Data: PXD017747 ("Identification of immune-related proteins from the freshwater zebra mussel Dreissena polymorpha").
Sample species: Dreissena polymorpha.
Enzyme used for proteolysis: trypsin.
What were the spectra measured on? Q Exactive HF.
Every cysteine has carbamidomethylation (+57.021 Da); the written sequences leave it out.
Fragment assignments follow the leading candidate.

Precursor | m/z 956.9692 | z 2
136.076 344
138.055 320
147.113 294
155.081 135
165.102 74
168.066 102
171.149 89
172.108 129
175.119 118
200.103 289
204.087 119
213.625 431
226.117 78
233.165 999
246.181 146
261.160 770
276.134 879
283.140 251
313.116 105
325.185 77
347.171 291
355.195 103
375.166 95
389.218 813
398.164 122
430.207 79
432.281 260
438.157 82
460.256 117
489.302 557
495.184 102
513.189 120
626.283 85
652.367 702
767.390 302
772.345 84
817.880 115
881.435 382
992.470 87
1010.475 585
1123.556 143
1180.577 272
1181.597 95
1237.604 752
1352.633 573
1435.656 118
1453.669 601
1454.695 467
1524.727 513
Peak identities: 136.076: imm. Y, 147.113: y1, 172.108: internal QA-CO, 200.103: internal QA, 233.165: a2, 246.181: y2, 261.160: b2, 276.134: internal FQ, 347.171: internal FQA, 389.218: b3, 432.281: y4, 460.256: b4, 489.302: y5, 652.367: y6, 767.390: y7, 817.880: y16-H2O^2, 881.435: y8, 992.470: y9-H2O, 1010.475: y9, 1123.556: y10, 1180.577: y11, 1237.604: y12, 1352.633: y13, 1435.656: y14-H2O, 1453.669: y14, 1524.727: y15
Top hit: IFQATDGGIENDYGSVVK
Est. probability: 99%
Mods: none; Error: +1.3 ppm; Bonds covered: 15 of 17; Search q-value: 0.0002; Measured neutral mass: 1911.924 Da